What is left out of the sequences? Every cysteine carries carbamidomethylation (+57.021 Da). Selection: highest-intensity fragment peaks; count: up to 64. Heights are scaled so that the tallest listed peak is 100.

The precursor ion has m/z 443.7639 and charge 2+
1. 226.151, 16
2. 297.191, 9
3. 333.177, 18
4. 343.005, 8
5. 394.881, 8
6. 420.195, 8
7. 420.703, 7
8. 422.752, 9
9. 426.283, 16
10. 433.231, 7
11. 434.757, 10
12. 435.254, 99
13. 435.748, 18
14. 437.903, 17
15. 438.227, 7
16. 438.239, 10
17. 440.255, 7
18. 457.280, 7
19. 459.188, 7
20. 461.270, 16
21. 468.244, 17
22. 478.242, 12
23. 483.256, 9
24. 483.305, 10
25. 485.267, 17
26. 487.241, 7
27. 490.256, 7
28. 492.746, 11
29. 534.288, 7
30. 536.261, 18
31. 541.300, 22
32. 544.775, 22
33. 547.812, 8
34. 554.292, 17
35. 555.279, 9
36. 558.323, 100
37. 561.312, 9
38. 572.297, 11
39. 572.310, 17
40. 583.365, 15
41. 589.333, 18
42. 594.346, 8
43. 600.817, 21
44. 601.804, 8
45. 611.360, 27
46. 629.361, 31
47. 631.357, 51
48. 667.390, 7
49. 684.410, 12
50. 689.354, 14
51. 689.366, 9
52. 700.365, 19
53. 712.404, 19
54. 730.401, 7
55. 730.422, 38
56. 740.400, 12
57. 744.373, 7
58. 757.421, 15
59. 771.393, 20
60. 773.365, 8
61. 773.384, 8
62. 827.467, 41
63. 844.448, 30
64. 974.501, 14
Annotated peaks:
426.283 → b4
434.757 → parent-H2O²⁺
435.254 → parent-NH3²⁺
483.305 → b5
583.365 → a6
594.346 → b6-NH3
611.360 → b6
631.357 → y6
712.404 → b7
730.422 → y7
Proposed peptide: RVAVGQTR
Posterior probability: 98%
Formula: C36H67N15O11 | Calculated mass: 885.5144 Da | Precursor error: -1.4 ppm | Backbone bonds with an ion: 6 of 7 | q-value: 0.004 | Observed mass: 885.513 Da | Order not shown by the fragments: A3-V4

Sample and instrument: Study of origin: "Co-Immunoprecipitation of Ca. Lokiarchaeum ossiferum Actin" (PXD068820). Material from Candidatus Lokiarchaeum ossiferum was analysed. Sample details: material: formaldehyde-crosslinked cell lysate; treatment: anti-Lokiactin antibody pull-down; extract: immunoprecipitation, on-bead digest. The protease used was trypsin. The measurements were made on timsTOF HT.